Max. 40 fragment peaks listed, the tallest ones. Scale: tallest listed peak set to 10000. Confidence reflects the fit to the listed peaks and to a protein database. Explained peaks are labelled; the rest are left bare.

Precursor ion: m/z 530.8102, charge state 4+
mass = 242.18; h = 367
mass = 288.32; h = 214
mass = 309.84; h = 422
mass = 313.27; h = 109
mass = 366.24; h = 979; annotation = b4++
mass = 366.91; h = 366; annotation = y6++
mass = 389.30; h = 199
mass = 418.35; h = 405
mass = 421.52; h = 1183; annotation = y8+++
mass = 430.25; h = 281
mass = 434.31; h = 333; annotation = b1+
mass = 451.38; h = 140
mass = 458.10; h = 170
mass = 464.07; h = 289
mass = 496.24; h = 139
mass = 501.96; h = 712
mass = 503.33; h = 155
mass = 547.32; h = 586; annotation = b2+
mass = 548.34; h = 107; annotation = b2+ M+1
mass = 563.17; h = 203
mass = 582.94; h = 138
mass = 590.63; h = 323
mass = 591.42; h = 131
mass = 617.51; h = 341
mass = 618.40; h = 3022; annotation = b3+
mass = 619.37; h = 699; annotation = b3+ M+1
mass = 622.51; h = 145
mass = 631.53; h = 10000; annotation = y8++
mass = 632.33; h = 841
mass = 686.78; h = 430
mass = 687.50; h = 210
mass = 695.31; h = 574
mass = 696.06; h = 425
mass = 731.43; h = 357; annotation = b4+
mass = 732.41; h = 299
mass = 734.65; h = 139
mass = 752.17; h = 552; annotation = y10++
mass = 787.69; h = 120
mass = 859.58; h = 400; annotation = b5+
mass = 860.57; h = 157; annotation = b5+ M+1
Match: (itraq8)-ELALQPK(itraq8)DDIVDR
Certainty: 0.99
Elemental formula: C79[13C]14H158N24[15N]2O29
Mass error: +0.9 ppm
Explained intensity: 70%
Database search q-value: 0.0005
Precursor neutral mass: 2119.212 Da
Stretches of unproven order: P6-K7, D8-R13

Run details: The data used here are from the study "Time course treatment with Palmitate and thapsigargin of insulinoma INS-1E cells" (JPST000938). Taxon: Rattus rattus. The sample: material: INS-1E insulinoma cells; strain: INS-1E. Peptides were produced with trypsin as the protease. Recorded with CID fragmentation (instrument: LTQ Orbitrap Velos). Low-resolution MS/MS; allow 0.5 m/z on fragment masses.